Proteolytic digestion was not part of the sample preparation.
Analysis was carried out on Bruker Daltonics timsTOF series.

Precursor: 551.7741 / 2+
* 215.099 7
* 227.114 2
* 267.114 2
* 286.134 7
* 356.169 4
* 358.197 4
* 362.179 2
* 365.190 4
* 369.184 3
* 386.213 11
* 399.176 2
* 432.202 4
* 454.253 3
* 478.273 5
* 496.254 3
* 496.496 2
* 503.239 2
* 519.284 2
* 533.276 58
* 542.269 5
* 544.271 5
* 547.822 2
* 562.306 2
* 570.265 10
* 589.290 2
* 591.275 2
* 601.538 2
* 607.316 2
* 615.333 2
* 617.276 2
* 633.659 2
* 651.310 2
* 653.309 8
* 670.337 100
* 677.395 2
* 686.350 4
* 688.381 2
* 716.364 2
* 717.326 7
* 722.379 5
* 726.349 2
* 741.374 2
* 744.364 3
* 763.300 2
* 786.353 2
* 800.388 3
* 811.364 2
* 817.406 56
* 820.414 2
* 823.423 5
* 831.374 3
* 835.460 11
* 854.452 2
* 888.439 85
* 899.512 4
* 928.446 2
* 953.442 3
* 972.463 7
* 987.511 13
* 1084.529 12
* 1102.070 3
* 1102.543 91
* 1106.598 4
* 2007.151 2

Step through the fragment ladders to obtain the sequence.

Given a precursor m/z of 551.7741 and a charge of 2+, the neutral mass equals 1101.534 Da.

y ladder, read from the C-terminal end, beginning with water plus a proton (19.018):
y? 386.213: +367.195 = a gap that this step does not resolve
y? 533.276: +147.063 = F
y? 670.337: +137.061 = H
y? 817.406: +147.069 = F
y? 888.439: +71.033 = A
y? 987.511: +99.072 = V
Between the last y ion and the whole peptide (MH+): 115.03 = D

We read the b series from the N-terminus, starting from a proton (1.007):
b2 215.099: +214.092 = perhaps D + V (order unknown)
b3 286.134: +71.035 = A
b5 570.265: +284.131 = perhaps F + H (order unknown)
b6 717.326: +147.061 = F
b7 831.374: +114.048 = N
Between the last b ion and the whole peptide (MH+ - H2O): 253.16 = perhaps P + R (order unknown)

That gives DVAFHFN<253.16>; these steps do not settle the rest.

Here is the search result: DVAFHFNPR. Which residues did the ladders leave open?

The gap of 253.16 is PR, calculated 253.154.
The peptide's calculated mass is 1101.536 Da.

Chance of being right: 99%
Matched peaks: 670.337 = y5; 1102.543 = parent; 888.439 = y7; 533.276 = y4; 817.406 = y6; 987.511 = y8; 386.213 = y3; 570.265 = b5; 653.309 = y5-NH3; 286.134 = b3; 215.099 = b2; 717.326 = b6; 542.269 = a5; 356.169 = int AFH; 432.202 = int FHF; 831.374 = b7; 800.388 = y6-NH3; 369.184 = y3-NH3; 399.176 = int HFN; 503.239 = int AFHF
Looks chimeric with: EHINLHPEL [z=2] - 358.197 = y3; 607.316 = b5; 722.379 = y6; 744.364 = b6; 835.460 = y7